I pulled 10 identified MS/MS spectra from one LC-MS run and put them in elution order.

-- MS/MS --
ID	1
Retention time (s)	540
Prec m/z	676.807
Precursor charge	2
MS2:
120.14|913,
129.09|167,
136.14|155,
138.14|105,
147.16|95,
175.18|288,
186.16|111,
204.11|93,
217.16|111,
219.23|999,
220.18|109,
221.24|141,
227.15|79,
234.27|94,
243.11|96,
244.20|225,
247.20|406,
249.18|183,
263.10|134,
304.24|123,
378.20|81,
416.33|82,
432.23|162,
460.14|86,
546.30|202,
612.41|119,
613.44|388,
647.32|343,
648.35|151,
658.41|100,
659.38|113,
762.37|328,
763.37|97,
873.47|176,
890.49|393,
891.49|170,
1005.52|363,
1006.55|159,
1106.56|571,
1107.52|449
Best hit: VFTDQDTNQER
Confidence: 0.99
Peak identities: 120.14 = imm(F), 175.18 = y1, 219.23 = a2, 247.20 = b2, 304.24 = y2, 432.23 = y3, 546.30 = y4, 647.32 = y5, 648.35 = y5+i, 762.37 = y6, 763.37 = y6+i, 873.47 = y7-NH3, 890.49 = y7, 891.49 = y7+i, 1005.52 = y8, 1006.55 = y8+i, 1106.56 = y9, 1107.52 = y9+i

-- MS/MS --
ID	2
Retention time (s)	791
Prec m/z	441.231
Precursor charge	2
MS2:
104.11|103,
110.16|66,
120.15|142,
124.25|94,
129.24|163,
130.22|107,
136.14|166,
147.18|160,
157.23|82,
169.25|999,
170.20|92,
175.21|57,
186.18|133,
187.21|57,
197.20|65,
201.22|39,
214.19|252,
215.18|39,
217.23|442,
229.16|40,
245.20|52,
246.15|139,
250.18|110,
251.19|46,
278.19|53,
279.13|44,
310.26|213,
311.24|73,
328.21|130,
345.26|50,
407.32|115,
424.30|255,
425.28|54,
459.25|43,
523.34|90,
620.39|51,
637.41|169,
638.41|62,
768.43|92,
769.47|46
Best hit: LMNVNYK
Confidence: 0.99
Peak identities: 104.11 = imm(M), 129.24 = y1-H2O, 136.14 = imm(Y), 147.18 = y1, 217.23 = a2, 245.20 = b2, 310.26 = y2, 407.32 = y3-NH3, 424.30 = y3, 425.28 = y3+i, 523.34 = y4, 620.39 = y5-NH3, 637.41 = y5, 638.41 = y5+i, 768.43 = y6, 769.47 = y6+i

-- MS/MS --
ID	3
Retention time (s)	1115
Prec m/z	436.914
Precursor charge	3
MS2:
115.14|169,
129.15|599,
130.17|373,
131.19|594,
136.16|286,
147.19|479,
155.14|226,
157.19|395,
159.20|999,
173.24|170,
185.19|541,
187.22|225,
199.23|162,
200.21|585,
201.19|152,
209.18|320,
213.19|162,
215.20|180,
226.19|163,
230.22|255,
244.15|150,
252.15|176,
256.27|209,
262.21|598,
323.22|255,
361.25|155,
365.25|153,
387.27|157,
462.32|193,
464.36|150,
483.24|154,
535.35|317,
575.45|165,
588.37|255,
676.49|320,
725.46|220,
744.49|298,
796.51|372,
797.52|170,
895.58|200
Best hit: TGAALVAHNLVDK
Confidence: 0.99
Peak identities: 129.15 = y1-H2O, 131.19 = a2, 147.19 = y1, 159.20 = b2, 230.22 = b3, 244.15 = y2-H2O, 262.21 = y2, 361.25 = y3, 588.37 = y5, 725.46 = y6, 796.51 = y7, 797.52 = y7+i, 895.58 = y8

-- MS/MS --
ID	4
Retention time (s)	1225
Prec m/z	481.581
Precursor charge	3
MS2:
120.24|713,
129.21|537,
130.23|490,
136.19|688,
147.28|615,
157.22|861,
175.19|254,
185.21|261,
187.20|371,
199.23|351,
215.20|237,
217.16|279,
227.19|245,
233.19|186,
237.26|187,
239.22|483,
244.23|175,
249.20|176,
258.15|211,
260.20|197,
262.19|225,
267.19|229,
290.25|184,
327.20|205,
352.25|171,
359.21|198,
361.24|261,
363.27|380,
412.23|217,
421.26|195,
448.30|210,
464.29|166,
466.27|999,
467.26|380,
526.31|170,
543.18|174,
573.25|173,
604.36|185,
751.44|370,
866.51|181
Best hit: HTLNPEFNETLK
Confidence: 0.99
Peak identities: 129.21 = y1-H2O, 147.28 = y1, 239.22 = b2, 260.20 = y2, 352.25 = b3, 361.24 = y3, 448.30 = b4-H2O, 466.27 = b4, 467.26 = b4+i, 604.36 = y5, 751.44 = y6

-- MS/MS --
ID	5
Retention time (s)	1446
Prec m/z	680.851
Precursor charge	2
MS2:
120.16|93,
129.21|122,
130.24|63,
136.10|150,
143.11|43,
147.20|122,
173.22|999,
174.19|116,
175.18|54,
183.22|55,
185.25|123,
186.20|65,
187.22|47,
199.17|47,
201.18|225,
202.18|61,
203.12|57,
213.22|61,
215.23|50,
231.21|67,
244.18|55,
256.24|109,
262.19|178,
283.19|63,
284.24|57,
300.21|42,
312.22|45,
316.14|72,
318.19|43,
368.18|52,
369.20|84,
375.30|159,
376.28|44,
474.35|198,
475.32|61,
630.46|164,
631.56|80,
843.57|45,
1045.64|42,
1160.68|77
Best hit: SLDDSNVGVVIDK
Confidence: 0.99
Peak identities: 129.21 = y1-H2O, 147.20 = y1, 173.22 = a2, 183.22 = b2-H2O, 201.18 = b2, 244.18 = y2-H2O, 262.19 = y2, 316.14 = b3, 375.30 = y3, 376.28 = y3+i, 474.35 = y4, 475.32 = y4+i, 630.46 = y6, 631.56 = y6+i, 843.57 = y8, 1045.64 = y10, 1160.68 = y11

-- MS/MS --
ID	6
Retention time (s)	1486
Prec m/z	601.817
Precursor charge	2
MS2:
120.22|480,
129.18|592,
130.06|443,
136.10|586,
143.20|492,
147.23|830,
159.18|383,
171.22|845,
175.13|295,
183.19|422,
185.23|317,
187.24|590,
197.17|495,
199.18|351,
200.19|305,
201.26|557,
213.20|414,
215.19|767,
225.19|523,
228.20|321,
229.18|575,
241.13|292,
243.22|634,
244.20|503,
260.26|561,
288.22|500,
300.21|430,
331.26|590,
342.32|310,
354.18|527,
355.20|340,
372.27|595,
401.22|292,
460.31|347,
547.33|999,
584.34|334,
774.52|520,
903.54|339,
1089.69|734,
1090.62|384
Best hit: LGEENLSEALK
Confidence: 0.99
Peak identities: 129.18 = y1-H2O, 143.20 = a2, 147.23 = y1, 171.22 = b2, 260.26 = y2, 300.21 = b3, 331.26 = y3, 401.22 = a4, 460.31 = y4, 547.33 = y5, 774.52 = y7, 903.54 = y8, 1089.69 = y10, 1090.62 = y10+i

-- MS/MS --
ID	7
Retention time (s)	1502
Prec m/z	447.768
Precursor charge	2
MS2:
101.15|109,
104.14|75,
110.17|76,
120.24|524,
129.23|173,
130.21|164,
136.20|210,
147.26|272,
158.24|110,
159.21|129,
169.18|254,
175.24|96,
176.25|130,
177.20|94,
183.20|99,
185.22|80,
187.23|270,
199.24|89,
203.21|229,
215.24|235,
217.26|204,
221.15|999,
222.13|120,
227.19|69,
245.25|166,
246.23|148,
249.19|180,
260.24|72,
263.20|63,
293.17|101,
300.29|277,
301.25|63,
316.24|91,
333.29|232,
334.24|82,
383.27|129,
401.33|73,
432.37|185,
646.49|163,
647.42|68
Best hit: TFTIVSVK
Confidence: 0.99
Peak identities: 120.24 = imm(F), 129.23 = y1-H2O, 147.26 = y1, 221.15 = a2, 246.23 = y2, 249.19 = b2, 316.24 = y3-NH3, 333.29 = y3, 432.37 = y4, 646.49 = y6, 647.42 = y6+i

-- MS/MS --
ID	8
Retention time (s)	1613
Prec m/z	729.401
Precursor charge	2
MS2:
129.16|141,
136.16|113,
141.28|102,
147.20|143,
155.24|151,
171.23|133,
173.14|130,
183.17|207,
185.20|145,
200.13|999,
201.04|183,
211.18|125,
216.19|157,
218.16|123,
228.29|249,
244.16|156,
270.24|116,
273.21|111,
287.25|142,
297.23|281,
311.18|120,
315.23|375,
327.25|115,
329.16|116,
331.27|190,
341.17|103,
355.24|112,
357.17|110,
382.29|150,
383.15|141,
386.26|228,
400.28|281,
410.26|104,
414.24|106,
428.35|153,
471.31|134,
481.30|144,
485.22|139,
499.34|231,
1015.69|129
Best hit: NISQGLADNTIIAK
Confidence: 0.90
Peak identities: 129.16 = y1-H2O, 147.20 = y1, 200.13 = a2, 211.18 = b2-NH3, 218.16 = y2, 228.29 = b2, 287.25 = a3, 297.23 = b3-H2O, 315.23 = b3, 331.27 = y3, 1015.69 = y10

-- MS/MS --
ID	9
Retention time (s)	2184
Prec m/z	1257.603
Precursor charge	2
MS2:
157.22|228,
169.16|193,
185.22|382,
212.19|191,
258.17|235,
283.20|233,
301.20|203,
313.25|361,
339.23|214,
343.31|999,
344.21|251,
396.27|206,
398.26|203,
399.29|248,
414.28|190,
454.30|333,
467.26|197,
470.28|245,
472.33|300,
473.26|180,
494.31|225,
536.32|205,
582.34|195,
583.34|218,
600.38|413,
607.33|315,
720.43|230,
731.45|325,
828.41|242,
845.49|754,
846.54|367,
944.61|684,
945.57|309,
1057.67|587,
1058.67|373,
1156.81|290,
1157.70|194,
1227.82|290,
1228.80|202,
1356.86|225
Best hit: LAQTADADNEEEAVIVNMQEPVK
Confidence: 0.99
Peak identities: 157.22 = a2, 185.22 = b2, 313.25 = b3, 343.31 = y3, 396.27 = b4-H2O, 414.28 = b4, 454.30 = y4-H2O, 467.26 = b5-H2O, 472.33 = y4, 582.34 = b6-H2O, 583.34 = b6-NH3 or y5-NH3, 600.38 = y5 or b6, 731.45 = y6, 828.41 = y7-NH3, 845.49 = y7, 846.54 = y7+i, 944.61 = y8, 945.57 = y8+i, 1057.67 = y9, 1058.67 = y9+i, 1156.81 = y10, 1157.70 = y10+i, 1227.82 = y11, 1228.80 = y11+i, 1356.86 = y12

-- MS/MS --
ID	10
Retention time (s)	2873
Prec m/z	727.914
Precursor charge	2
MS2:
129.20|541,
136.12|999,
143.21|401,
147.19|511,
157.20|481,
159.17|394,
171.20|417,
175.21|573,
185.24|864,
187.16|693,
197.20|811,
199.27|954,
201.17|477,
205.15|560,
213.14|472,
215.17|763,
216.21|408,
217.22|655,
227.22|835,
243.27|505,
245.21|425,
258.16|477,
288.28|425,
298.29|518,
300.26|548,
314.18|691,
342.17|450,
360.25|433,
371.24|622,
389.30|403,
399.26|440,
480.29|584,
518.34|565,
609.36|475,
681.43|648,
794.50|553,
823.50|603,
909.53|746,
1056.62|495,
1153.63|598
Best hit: LLALEQELQELR
Confidence: 0.90
Peak identities: 157.20 = y1-H2O, 175.21 = y1, 199.27 = a2, 227.22 = b2, 288.28 = y2, 298.29 = b3

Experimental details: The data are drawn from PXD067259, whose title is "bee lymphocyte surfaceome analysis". Organism of origin: Apis mellifera. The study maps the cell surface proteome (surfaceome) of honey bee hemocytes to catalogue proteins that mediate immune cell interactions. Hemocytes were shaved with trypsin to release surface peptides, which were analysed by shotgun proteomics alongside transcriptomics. Sample conditions: material: hemocytes; extract: cell-surface tryptic shaving peptides. For digestion, trypsin was used. Setup: Orbitrap Exploris 240, HCD. Fragment masses are of low resolution, good to about 0.5 m/z.